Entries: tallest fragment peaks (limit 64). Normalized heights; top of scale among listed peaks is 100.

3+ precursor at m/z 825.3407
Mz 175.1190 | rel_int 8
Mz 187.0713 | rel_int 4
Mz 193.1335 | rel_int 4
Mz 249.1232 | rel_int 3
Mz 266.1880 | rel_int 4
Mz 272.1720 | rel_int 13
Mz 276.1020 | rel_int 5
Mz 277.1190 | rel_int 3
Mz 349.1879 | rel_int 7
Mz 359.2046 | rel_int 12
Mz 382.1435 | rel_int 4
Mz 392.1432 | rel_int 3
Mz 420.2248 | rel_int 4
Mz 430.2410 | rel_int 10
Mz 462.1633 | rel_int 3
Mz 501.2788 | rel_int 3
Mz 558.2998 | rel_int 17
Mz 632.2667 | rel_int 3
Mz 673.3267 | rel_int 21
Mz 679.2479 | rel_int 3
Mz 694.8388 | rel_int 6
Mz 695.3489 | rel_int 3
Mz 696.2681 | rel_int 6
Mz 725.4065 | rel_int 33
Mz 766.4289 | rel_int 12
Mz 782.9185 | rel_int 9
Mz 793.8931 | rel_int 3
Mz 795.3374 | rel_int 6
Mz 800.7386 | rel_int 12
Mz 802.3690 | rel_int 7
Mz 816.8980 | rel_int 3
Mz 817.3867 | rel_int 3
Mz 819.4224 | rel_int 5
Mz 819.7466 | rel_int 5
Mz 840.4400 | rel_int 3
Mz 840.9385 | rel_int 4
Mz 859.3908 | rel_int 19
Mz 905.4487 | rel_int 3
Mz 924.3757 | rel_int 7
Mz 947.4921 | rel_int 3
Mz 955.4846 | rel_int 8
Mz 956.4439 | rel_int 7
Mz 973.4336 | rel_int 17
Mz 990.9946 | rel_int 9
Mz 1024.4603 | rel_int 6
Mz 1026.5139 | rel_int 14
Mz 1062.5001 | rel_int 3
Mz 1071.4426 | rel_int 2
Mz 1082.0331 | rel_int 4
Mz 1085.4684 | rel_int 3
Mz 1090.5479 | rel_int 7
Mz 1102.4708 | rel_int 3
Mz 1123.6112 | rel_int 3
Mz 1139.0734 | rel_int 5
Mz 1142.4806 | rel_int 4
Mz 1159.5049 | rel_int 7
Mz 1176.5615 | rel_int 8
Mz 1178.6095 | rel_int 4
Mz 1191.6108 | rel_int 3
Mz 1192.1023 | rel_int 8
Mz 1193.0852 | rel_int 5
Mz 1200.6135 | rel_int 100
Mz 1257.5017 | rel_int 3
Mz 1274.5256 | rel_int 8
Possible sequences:
1) AYM(ox)QGEVEFEDGENGEDGAASPR | 0.99
Monoisotopic mass: 2472.9976 Da | Error: +1.1 ppm | Explained intensity: 35% | Taxon: Homo sapiens | Observed mass: 2473.000 Da | Order not fixed by the main ion series: A1-M3, Q4-E6
Assignments: y1 = 175.1190 | y2 = 272.1720 | y3 = 359.2046 | y4 = 430.2410 | y5 = 501.2788 | y6 = 558.2998 | y7 = 673.3267 | y8 = 802.3690 | y9 = 859.3908 | y10 = 973.4336 | y11 = 1102.4708 | y12 = 1159.5049 | y13 = 1274.5256 | b3 = 382.1435 | b6 = 696.2681 | b7 = 795.3374 | b8 = 924.3757 | b9 = 1071.4426 | y12-17 = 1142.4806 | y13-17 = 1257.5017 | b6-64 = 632.2667 | int FED = 392.1432 | int M(ox)QGE = 462.1633

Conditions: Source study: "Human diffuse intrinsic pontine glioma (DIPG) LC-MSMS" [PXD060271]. Sample from Homo sapiens. The protein sample was treated with trypsin for digestion. Instrument: Q Exactive HF; fragmentation: HCD.